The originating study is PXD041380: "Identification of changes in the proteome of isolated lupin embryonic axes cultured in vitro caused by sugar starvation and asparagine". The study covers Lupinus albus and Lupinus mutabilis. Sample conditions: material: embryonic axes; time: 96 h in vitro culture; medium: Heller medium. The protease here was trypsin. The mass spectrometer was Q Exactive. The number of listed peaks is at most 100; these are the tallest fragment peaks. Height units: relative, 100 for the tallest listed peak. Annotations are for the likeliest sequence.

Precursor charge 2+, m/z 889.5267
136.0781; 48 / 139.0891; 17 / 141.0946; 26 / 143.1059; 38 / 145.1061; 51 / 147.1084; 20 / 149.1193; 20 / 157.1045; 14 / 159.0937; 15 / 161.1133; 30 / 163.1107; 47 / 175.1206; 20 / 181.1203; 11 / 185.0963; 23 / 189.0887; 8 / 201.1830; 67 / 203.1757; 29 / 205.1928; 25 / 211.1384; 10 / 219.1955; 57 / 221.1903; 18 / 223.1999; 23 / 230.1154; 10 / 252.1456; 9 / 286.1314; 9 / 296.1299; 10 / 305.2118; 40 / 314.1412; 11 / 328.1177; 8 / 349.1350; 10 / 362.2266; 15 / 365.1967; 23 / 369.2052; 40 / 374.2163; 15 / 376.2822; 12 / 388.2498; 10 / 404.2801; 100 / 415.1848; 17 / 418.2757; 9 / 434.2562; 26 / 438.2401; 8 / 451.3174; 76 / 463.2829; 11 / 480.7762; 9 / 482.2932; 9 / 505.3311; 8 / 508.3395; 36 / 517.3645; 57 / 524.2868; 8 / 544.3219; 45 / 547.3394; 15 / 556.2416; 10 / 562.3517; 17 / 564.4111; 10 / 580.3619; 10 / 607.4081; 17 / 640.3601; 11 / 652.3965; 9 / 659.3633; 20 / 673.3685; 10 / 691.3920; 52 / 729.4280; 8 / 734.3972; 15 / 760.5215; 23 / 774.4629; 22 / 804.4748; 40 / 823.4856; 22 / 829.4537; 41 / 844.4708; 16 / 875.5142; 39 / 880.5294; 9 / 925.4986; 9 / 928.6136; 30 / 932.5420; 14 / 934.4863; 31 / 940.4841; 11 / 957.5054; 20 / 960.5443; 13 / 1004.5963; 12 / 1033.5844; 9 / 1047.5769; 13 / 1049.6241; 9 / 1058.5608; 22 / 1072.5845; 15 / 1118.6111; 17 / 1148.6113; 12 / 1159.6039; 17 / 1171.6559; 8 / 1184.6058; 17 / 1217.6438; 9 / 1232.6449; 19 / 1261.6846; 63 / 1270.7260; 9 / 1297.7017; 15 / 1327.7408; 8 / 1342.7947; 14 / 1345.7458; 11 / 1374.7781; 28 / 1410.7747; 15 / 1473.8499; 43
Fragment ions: cleaved tag at 305.21; a1 at 376.28; b1 at 404.28; y1 at 451.32; y2 at 508.34; b2 at 517.36; y3 at 607.41; b5 at 844.47; precursor-18^2 at 880.53; y7 at 1049.62; b7 at 1072.58; b8 at 1171.66; y9 at 1261.68; b9 at 1270.73; b10 at 1327.74; y10 at 1374.78
Rank 1: (itraq8)-VLPDDVEVVGK(itraq8) (0.99)
Mods: an iTRAQ 8-plex tag on the N-terminus and an iTRAQ 8-plex tag on K11
Molecular formula: C66[13C]14H136N18[15N]2O24
Monoisotopic mass: 1777.0447 Da
Precursor mass error: -3.3 ppm
Share of listed intensity explained: 23%
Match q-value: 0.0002
Precursor neutral mass: 1777.039 Da
Order not shown by the fragments: P3-D4, V6-E7